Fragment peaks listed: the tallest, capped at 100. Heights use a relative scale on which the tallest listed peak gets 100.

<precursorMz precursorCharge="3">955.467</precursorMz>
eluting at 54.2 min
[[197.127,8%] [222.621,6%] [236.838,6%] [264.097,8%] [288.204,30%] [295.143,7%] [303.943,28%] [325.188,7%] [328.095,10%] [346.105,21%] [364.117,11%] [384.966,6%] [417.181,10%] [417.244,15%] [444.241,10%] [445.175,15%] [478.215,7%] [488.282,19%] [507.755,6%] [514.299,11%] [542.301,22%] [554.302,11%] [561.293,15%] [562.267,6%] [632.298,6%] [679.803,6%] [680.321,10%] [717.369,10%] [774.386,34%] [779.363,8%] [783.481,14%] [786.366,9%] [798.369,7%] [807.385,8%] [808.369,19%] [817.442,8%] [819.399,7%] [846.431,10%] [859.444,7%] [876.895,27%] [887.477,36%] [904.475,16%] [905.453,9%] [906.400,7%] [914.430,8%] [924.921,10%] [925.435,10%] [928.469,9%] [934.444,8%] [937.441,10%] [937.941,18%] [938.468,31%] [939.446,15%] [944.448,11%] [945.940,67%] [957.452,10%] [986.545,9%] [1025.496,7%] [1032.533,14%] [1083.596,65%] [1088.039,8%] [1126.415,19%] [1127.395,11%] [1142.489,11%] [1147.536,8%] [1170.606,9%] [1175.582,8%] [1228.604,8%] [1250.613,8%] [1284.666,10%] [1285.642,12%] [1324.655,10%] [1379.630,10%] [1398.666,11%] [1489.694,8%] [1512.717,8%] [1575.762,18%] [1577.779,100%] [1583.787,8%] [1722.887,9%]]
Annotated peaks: y9 (1083.596), y7 (887.477), y6 (774.386), y9^2 (542.301), b3-H2O (346.105), y3 (417.244), b4-H2O (445.175), b3 (364.117), b9 (1142.489), y4 (554.302), y7^2 (444.241), y5 (717.369), y12 (1284.666), y23^2 (1324.655), y8 (986.545), y16 (1722.887), b21-NH3^2 (1147.536), y19^2 (1088.039), internal-PIN (325.188)
Peptide matches:
* ESM(+15.99)VVQWHEPINNGGSPVIGYHLER (confidence 99%)
Modified residues: oxidation on M3
Molecular formula: C126H190N36O39S
Source protein: Titin (Ttn, A2ASS6)
Protein positions: 25226-25250
Species: Mus musculus
Measured neutral mass: 2863.379 Da
Order not shown by the fragments: E1-S2, V4-Q6, W7-E9, P10-N13, G14-S16, L23-R25

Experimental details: Origin (species): Mus musculus. enzyme=trypsin. Peptides were fragmented with HCD and the spectra were recorded on Q Exactive HF.